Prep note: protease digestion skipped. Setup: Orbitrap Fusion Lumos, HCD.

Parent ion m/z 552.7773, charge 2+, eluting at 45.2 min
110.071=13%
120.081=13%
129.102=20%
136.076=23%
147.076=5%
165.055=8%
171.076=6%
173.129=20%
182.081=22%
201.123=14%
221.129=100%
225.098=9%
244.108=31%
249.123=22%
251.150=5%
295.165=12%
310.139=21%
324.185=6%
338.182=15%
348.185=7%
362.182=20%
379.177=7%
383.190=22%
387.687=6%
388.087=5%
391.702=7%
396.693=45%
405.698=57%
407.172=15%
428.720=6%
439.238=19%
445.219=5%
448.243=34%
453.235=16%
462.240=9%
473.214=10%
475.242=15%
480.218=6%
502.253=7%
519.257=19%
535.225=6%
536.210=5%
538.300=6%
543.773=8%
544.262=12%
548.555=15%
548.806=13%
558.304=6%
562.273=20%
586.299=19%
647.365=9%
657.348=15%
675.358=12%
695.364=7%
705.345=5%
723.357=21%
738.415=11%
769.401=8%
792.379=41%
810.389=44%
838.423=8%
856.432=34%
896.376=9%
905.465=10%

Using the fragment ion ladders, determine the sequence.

The precursor's neutral mass is 1103.540 Da, given m/z 552.7773 and charge 2+.

The y series goes from the C-terminus, and its starting value is water plus a proton (19.018):
y1 182.081: +163.063 = Y
y2 295.165: +113.084 = L/I
y4 519.257: +224.092 = a gap (could be H + S, in either order)
y6 769.401: +250.144 = a gap (could be H + L/I, in either order)
y7 856.432: +87.031 = S
Gap between the last y ion and the whole peptide (MH+): 248.12 = a gap (could be F + T, in either order)

b ions read from the N-terminal end; the starting point is a proton (1.007):
b2 249.123: +248.116 = a gap (could be F + T, in either order)
b4 473.214: +224.091 = a gap (could be H + S, in either order)
b5 586.299: +113.085 = L/I
b6 723.357: +137.058 = H
b7 810.389: +87.032 = S
Between the last b ion and the whole peptide (MH+ - H2O): 276.15 = a gap (could be L/I + Y, in either order)

Joining the ladders at b 473.214 and y 769.401: 137.06 = H

Result: [gap 248.116]SHLHSLY, incomplete where a mass is shown. Any L could be I.

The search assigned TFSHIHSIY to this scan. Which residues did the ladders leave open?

TF weighs 248.116, for the gap of 248.116.
Peptide mass: 1103.540 Da (calculated).

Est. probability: 99%
Interpreted peaks:
  110.071 imm(H)
  120.081 imm(F)
  136.076 imm(Y)
  173.129 int SI-CO
  182.081 y1+
  201.123 int SI
  221.129 a2+
  225.098 int SH
  249.123 b2+
  251.150 int HI
  295.165 y2+
  338.182 int SHI
  362.182 b6++
  396.693 b7-H2O++
  405.698 b7++
  428.720 y7++
  445.219 a4+
  453.235 b8-H2O++
  462.240 b8++
  473.214 b4+
  475.242 int SHIH
  502.253 y8++
  519.257 y4+
  543.773 prec-H2O++
  544.262 prec-NH3++
  558.304 a5+
  586.299 b5+
  695.364 a6+
  705.345 b6-H2O+
  723.357 b6+
  769.401 y6+
  792.379 b7-H2O+
  810.389 b7+
  838.423 y7-H2O+
  856.432 y7+
  905.465 b8-H2O+